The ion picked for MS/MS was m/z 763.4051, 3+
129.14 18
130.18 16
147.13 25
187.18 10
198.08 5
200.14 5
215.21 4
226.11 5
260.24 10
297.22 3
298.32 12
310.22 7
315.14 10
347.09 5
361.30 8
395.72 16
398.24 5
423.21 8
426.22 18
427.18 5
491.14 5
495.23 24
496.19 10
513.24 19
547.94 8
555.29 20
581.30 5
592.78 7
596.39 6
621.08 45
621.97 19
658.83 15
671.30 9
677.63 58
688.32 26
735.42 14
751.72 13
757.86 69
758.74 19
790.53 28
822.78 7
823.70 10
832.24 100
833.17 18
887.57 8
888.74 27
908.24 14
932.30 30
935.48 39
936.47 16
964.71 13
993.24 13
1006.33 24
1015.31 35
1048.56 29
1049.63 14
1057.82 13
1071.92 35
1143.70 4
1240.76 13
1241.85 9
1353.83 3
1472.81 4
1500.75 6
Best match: [Gln->pyro-Glu]-QDAQSLHGDIPQKQREITLK (confidence 99%)
Modified residues: cyclisation to pyroglutamate on the N-terminus
Molecular formula: C98H162N30O33
Bonds covered: 12 of 19
Protein match: Nucleolar RNA helicase 2 (DDX21, Q9NR30)
Location: 462-481
Observed mass: 2287.193 Da
Assignments:
129.14 18 y1-H2O+
130.18 16 ?
147.13 25 y1+
187.18 10 ?
198.08 5 ?
200.14 5 ?
215.21 4 ?
226.11 5 ?
260.24 10 y2+
297.22 3 ?
298.32 12 ?
310.22 7 ?
315.14 10 ?
347.09 5 ?
361.30 8 y3+
395.72 16 ?
398.24 5 a4+
423.21 8 ?
426.22 18 b4+
427.18 5 b4+ isotope
491.14 5 ?
495.23 24 b5-H2O+
496.19 10 ?
513.24 19 b5+
547.94 8 ?
555.29 20 y14+++
581.30 5 ?
592.78 7 y15+++
596.39 6 ?
621.08 45 y10++
621.97 19 ?
658.83 15 ?
671.30 9 ?
677.63 58 y11++
688.32 26 y18+++
735.42 14 a7+ or y12++
751.72 13 ?
757.86 69 p-H2O+++
758.74 19 ?
790.53 28 ?
822.78 7 ?
823.70 10 ?
832.24 100 y14++
833.17 18 ?
887.57 8 y7+
888.74 27 y15++
908.24 14 b16++
932.30 30 y16++
935.48 39 b9+
936.47 16 b9+ isotope
964.71 13 b17++
993.24 13 ?
1006.33 24 ?
1015.31 35 b18++
1048.56 29 b10+
1049.63 14 b10+ isotope
1057.82 13 ?
1071.92 35 b19++
1143.70 4 y9+
1240.76 13 y10+
1241.85 9 y10+ isotope
1353.83 3 y11+
1472.81 4 ?
1500.75 6 ?

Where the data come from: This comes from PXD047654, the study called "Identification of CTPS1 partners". The biological source of the sample is Homo sapiens. Recorded for this sample: strain: HEK293T; material: cells; extract: GFP-Trap immunoprecipitate, on-bead tryptic digest. Enzymatic digestion was performed using trypsin. The peptide ions were fragmented by HCD; the mass spectrometer was Orbitrap Fusion. Fragment m/z values are accurate only to about 0.5.